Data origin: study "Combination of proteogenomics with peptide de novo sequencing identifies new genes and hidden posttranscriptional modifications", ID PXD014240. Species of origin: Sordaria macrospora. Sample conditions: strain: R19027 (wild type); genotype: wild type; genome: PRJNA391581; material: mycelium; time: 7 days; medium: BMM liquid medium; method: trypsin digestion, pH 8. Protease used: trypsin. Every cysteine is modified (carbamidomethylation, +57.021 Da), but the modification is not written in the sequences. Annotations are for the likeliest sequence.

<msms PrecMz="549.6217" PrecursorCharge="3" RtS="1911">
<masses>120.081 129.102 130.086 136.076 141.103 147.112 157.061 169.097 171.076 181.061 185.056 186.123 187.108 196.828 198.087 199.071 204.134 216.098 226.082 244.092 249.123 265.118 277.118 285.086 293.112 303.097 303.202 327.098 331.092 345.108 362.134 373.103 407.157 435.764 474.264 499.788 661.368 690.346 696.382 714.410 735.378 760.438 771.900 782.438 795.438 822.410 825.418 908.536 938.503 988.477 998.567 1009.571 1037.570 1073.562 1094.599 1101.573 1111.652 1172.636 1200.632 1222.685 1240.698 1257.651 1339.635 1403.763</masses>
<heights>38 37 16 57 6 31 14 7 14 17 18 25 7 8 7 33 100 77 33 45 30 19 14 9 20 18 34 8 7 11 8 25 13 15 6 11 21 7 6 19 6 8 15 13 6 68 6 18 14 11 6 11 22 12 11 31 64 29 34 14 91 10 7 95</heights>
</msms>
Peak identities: y1 +K at 147.11; y2 +G at 204.13; y3 +V at 303.20; y7 at 714.41; y8++ +R at 435.76; y9 +Q at 998.57; y9++ at 499.79; y10 +L at 1111.65; y11 +E at 1240.70; y12 +Y at 1403.76; b2 +NE at 244.09; b3 +Y at 407.16; y1-H2O at 129.10; y1-NH3 at 130.09; y2-H2O at 186.12; y2-NH3 at 187.11; y11-H2O at 1222.69; b2-H2O at 226.08; a2 at 216.10; int(EY-CO) at 265.12; int(EY) at 293.11; imm. Y at 136.08
Match: NEYELQRPNSLVGK - confident, 99%
Monoisotopic mass: 1645.8424 Da; Mass error: +0.5 ppm; Share of listed intensity explained: 56%; Source protein: Heterokaryon incompatibility domain-containing protein (SMACR_08522, A0A8S8ZHQ2); Protein positions: 346-359; Neutral mass: 1645.843 Da; Order not shown by the fragments: N1-E2, P8-L11